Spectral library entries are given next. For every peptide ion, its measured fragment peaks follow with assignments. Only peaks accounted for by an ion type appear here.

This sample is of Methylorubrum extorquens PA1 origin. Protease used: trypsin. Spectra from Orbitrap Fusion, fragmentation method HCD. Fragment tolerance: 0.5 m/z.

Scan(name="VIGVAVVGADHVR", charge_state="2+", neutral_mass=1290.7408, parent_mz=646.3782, moz=np.array([157.1, 175.2, 185.2, 213.2, 270.2, 369.2, 377.1, 411.2, 440.3, 512.1, 597.3, 654.4, 655.4, 753.4, 754.5, 852.5, 853.5, 863.4, 906.4, 923.6, 924.6, 1079.6, 1080.6]), y=np.array([0.08, 0.07, 0.65, 0.42, 0.71, 0.22, 0.12, 0.27, 0.37, 0.11, 0.20, 1.00, 0.10, 0.92, 0.22, 0.55, 0.23, 0.06, 0.11, 0.87, 0.35, 0.44, 0.27]), ann=["y1-H2O", "y1", "a2", "b2", "b3", "b4", "y7^2", "y3", "b5", "y10^2", "y5", "y6", "y6 isotope", "y7", "y7 isotope", "y8", "y8 isotope", "b10-H2O", "y9-NH3", "y9", "y9 isotope", "y11", "y11 isotope"])
Chance of being right: 0.99

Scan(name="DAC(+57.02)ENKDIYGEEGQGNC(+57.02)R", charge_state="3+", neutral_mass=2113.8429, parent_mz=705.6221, moz=np.array([136.2, 169.1, 175.2, 187.0, 410.9, 494.8, 503.9, 506.2, 507.2, 576.4, 583.8, 617.3, 634.3, 674.3, 691.4, 692.5, 802.4, 820.4, 821.3, 833.4, 834.4, 885.2, 929.4, 946.5, 947.4, 949.5, 989.5, 1006.5, 1007.4, 1109.5, 1169.6]), y=np.array([0.48, 0.06, 0.08, 0.26, 0.07, 0.06, 0.05, 0.81, 0.17, 0.07, 0.08, 0.10, 0.24, 0.18, 1.00, 0.17, 0.10, 0.53, 0.09, 0.23, 0.08, 0.07, 0.05, 0.41, 0.13, 0.14, 0.05, 0.23, 0.14, 0.10, 0.10]), ann=["imm(Y)", "b2-H2O", "y1", "b2", "y7^2", "y9-H2O^2", "y9^2", "y4", "y4 isotope", "y10-H2O^2", "b10^2", "y5-NH3", "y5", "y6-NH3", "y6", "y6 isotope", "y7-H2O", "y7", "y7 isotope", "b7", "b7 isotope", "y15^2", "b8-NH3", "b8", "b8 isotope", "y8", "y9-NH3", "y9", "y9 isotope", "b9", "y10"])
Chance of being right: 0.99

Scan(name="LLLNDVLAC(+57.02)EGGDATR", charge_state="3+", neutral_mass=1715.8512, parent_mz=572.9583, moz=np.array([157.1, 175.1, 199.1, 227.2, 347.2, 433.1, 462.4, 468.6, 519.2, 541.3, 566.9, 569.4, 576.3, 577.3, 668.4, 669.3, 705.3, 706.2, 781.5, 936.3, 937.4]), y=np.array([0.09, 0.14, 0.28, 0.23, 0.37, 0.16, 0.08, 0.08, 0.26, 0.09, 0.15, 0.08, 1.00, 0.27, 0.24, 0.08, 0.53, 0.23, 0.16, 0.17, 0.11]), ann=["y1-H2O", "y1", "a2", "b2", "y3", "y8^2", "y4", "y9^2", "y5", "a5", "precursor-H2O^3", "b5", "y6", "y6 isotope", "b6", "b6 isotope", "y7", "y7 isotope", "b7", "y9", "y9 isotope"])
Chance of being right: 0.99

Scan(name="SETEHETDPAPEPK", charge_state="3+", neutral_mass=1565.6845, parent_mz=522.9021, moz=np.array([147.1, 189.0, 217.0, 226.1, 235.7, 244.1, 319.6, 355.2, 447.0, 456.3, 465.2, 470.3, 471.3, 514.2, 541.3, 560.8, 625.2, 638.4, 639.4, 676.0, 713.4, 714.4, 854.5, 929.4, 930.5]), y=np.array([0.10, 0.73, 0.37, 0.17, 0.19, 1.00, 0.37, 0.09, 0.10, 0.23, 0.14, 0.97, 0.12, 0.08, 0.15, 0.33, 0.10, 0.79, 0.22, 0.31, 0.40, 0.17, 0.08, 0.44, 0.17]), ann=["y1", "a2", "b2", "y2-H2O", "y4^2", "y2", "y6^2", "y3-H2O", "b4", "b8-H2O^2", "b8^2", "y4", "y4 isotope", "b9^2", "y5", "y10^2", "y11^2", "y6", "y6 isotope", "y12^2", "b6", "b6 isotope", "y8", "b8", "b8 isotope"])
Chance of being right: 0.99